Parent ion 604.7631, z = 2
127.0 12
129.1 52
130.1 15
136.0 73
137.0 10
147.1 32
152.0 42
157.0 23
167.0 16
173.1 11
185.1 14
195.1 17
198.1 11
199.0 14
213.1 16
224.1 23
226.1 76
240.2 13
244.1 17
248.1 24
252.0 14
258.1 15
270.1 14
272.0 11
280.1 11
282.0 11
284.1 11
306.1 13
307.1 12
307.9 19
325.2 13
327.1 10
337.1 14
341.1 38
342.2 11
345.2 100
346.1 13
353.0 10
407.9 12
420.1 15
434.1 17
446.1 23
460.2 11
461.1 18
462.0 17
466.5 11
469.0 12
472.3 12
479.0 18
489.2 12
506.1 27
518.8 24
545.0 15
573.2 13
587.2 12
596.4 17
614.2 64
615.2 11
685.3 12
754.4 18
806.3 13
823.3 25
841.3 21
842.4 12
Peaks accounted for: y1 +K 147.1, y2 +T 248.1, y3 +P 345.2, y4 +T 446.1, y6 +PA 614.2, y6^2 307.9, y7 +A 685.3, b2 +DG 173.1, b3 +P 270.1, y1-H2O 129.1, y3-H2O 327.1, y8-H3PO4 754.4, y9-H3PO4 841.3, b3-H2O 252.0, b5-H2O 506.1, y6 M+1 615.2, y9-H3PO4 M+1 842.4
Proposed peptide: DGPSS(+79.97)APATPTK
P(correct): 50%
Runners-up: DGPS(+79.97)SAPATPTK, 45%
The fragments leave the site open.
Protein: Deubiquitinating protein VCPIP1 (Vcpip1, Q8CDG3)
Protein's organism: Mus musculus

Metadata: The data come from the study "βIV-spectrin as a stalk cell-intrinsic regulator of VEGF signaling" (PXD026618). Origin (species): Mus musculus. Sample conditions: material: endothelial cells; extract: phosphopeptide enrichment, TiO2. Instrument | Orbitrap Fusion Lumos. Low-resolution MS/MS; allow 0.5 m/z on fragment masses.